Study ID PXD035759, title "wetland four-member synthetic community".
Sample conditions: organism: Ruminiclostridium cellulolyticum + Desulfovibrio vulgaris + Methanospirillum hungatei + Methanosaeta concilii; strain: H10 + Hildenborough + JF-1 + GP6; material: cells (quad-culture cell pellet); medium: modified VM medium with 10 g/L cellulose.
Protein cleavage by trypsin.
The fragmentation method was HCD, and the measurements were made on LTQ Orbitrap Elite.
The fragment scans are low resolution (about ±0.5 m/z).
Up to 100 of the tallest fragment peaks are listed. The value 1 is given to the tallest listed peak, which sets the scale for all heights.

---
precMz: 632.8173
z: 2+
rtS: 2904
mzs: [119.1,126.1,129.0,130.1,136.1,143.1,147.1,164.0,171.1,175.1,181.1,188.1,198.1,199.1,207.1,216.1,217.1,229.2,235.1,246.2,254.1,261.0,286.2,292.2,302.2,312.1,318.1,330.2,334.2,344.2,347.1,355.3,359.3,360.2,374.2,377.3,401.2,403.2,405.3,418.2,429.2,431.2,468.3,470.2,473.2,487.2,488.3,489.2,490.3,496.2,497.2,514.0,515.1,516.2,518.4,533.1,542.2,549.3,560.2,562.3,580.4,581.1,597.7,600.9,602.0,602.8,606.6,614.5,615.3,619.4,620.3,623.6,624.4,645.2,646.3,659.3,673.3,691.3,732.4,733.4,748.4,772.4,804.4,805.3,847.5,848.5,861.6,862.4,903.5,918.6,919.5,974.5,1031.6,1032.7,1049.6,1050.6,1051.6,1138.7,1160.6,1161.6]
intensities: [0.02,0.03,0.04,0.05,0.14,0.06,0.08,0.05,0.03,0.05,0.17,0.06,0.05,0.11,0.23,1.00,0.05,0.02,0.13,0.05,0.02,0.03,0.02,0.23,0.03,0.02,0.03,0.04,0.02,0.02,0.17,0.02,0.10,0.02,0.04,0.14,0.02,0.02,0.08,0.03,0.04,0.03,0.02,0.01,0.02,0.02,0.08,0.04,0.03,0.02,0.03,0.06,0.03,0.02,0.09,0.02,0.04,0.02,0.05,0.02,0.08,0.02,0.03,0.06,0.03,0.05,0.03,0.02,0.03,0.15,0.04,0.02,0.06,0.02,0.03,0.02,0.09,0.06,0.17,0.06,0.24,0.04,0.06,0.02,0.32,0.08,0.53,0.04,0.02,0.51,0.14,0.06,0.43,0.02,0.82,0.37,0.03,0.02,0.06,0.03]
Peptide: SQMADIMELVK, probability 0.99
Formula: C53H93N13O18S2; Error: -0.2 ppm; Backbone bonds with an ion: 9 of 10; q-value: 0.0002; Source protein: ABC transporter related (Ccel_0295, B8I5A2); Taxon: Ruminiclostridium cellulolyticum; Observed mass: 1263.620 Da
Labelled peaks: 129.0 = y1-H2O+; 130.1 = y1-NH3+; 147.1 = y1+; 188.1 = a2+; 198.1 = b2-H2O+; 199.1 = b2-NH3+; 216.1 = b2+; 246.2 = y2+; 330.2 = b3-NH3+; 347.1 = b3+; 359.3 = y3+; 360.2 = y3+ 13C; 418.2 = b4+; 488.3 = y4+; 489.2 = y4+ 13C; 533.1 = b5+; 619.4 = y5+; 620.3 = y5+ 13C; 646.3 = b6+; 732.4 = y6+; 733.4 = y6+ 13C; 847.5 = y7+; 848.5 = y7+ 13C; 918.6 = y8+; 919.5 = y8+ 13C; 1049.6 = y9+; 1050.6 = y9+ 13C; 1160.6 = y10-NH3+; 1161.6 = y10-NH3+ 13C